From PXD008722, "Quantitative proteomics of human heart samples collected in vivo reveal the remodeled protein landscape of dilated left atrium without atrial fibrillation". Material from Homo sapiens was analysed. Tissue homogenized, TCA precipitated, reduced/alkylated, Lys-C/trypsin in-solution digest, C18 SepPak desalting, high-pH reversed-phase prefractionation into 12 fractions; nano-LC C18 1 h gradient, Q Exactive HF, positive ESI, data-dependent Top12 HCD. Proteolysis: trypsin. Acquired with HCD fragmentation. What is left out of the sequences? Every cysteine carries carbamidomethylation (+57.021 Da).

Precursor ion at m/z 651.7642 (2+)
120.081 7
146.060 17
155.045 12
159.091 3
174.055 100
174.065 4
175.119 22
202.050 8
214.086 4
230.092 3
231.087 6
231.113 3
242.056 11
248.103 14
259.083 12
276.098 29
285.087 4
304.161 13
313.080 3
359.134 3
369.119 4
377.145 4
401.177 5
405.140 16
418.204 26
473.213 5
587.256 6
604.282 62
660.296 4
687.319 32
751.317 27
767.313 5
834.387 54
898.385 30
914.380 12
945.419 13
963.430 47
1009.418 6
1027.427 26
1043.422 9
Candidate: GW(diox)EFM(ox)WNER (0.90)
Chemical formula: C58H75N15O18S | Monoisotopic mass: 1301.5135 Da | Share of listed intensity explained: 64% | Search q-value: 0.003 | Neutral mass: 1301.514 Da | Residues whose order the peaks leave open: G1-W2
Peak assignments: 175.119 = y1; 304.161 = y2; 418.204 = y3; 604.282 = y4; 751.317 = y5; 898.385 = y6; 1027.427 = y7; 276.098 = b2; 405.140 = b3; 401.177 = y3-NH3; 587.256 = y4-NH3; 687.319 = y5-CH4SO; 834.387 = y6-CH4SO; 963.430 = y7-CH4SO; 1009.418 = y7-H2O; 248.103 = a2; 377.145 = a3; 120.081 = imm. F; 159.091 = imm. W